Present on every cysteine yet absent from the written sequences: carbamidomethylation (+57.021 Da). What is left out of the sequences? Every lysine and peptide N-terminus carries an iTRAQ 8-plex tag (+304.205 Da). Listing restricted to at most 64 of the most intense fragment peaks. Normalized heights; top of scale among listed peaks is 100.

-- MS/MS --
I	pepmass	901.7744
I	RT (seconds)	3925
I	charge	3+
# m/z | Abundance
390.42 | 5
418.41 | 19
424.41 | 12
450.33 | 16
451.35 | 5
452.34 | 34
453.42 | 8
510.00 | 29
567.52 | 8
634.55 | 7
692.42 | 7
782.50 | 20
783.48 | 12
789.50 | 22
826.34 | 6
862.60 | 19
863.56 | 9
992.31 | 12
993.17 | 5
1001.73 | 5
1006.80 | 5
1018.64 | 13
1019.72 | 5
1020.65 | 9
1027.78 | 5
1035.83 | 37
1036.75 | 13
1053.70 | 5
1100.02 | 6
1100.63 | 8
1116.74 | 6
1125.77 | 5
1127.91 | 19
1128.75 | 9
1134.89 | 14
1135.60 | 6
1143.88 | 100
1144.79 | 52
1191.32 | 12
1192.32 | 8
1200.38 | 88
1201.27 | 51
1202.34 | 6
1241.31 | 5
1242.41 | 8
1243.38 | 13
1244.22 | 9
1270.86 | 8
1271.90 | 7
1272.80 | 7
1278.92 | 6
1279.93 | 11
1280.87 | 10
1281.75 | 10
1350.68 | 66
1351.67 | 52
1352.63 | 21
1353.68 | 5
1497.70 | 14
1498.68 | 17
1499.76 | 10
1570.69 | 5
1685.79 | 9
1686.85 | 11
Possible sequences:
1. ISESGQFSD[Dehydrated]GFEDRGLLESSTR: 0.50
2. ISESGQFSDGFE[Dehydrated]DRGLLESSTR: 0.20
3. ISESGQFSDGFED[Dehydrated]RGLLESSTR: 0.10
4. ISESGQFS[Dehydrated]DGFEDRGLLESSTR: 0.05
5. something else: 0.15
Precursor neutral mass: 2702.301 Da
Peaks accounted for (top candidate):
a1: 390.42
b1: 418.41
y4: 450.33
y4 iso1: 451.35
y9++: 510.00
y10++: 567.52
b3: 634.55
y6: 692.42
y14++: 782.50
y15++: 826.34
y8: 862.60
y8 iso1: 863.56
y18++: 992.31
y9-NH3: 1001.73
b16++: 1006.80
y9: 1018.64
y9 iso1: 1019.72
y19++: 1035.83
b7: 1053.70
y20++: 1100.02
y10-NH3: 1116.74
b18++: 1127.91
y21++: 1143.88
b12: 1570.69
b13: 1685.79
b13 iso1: 1686.85

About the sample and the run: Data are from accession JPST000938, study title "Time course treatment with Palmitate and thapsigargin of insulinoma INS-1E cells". The sample was sourced from Rattus rattus. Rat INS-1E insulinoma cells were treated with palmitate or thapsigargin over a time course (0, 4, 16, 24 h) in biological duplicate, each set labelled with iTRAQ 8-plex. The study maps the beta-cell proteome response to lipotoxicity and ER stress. Recorded for this sample: material: INS-1E insulinoma cells; strain: INS-1E. Proteins were cut into peptides with trypsin. Instrument and fragmentation method: LTQ Orbitrap Velos, CID. Fragment m/z values are accurate only to about 0.5.